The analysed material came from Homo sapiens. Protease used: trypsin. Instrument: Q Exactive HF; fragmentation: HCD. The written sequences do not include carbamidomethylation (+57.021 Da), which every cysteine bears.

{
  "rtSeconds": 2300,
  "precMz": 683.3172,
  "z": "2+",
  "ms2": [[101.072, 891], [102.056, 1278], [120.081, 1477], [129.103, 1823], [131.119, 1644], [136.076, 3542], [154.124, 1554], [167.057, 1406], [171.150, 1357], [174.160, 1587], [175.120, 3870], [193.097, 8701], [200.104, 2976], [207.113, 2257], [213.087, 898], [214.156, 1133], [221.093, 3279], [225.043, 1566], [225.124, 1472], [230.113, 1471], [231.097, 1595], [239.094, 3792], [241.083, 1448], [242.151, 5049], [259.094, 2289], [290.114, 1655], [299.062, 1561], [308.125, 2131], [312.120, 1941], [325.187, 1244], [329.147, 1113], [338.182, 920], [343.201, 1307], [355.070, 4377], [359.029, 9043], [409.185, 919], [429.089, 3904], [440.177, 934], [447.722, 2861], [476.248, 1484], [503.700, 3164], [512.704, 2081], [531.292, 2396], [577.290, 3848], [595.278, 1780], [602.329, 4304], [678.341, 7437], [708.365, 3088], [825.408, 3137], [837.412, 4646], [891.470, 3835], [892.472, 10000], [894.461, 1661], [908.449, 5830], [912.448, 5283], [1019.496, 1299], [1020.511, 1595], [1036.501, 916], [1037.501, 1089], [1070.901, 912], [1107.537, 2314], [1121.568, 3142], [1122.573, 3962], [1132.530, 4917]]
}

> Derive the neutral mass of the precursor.
1364.620 Da; that is (m/z − 1.00728) times 2.

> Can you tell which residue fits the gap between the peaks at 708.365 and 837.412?
Between the peaks lies a gap of 129.047, matching glutamate (E), for which the residue mass is 129.043.

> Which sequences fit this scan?
EEAQAEIEQYR - 99%

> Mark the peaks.
101.072 -> immonium Q; 102.056 -> a1; 136.076 -> immonium Y; 175.120 -> y1; 231.097 -> a2; 241.083 -> b2-H2O; 259.094 -> b2; 312.120 -> b3-H2O; 329.147 -> int. EAQ; 338.182 -> y2; 440.177 -> b4-H2O; 595.278 -> y4; 708.365 -> y5; 837.412 -> y6; 908.449 -> y7; 1019.496 -> y8-NH3; 1036.501 -> y8; 1037.501 -> y8+i; 1107.537 -> y9

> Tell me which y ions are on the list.
y1, y2, y4, y5, y6, y7, y8 and y9.

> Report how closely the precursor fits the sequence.
Expected m/z 683.3177; deviation -0.7 ppm.

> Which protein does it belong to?
V-type proton ATPase subunit G 1 (ATP6V1G1, O75348), residues 38 to 48.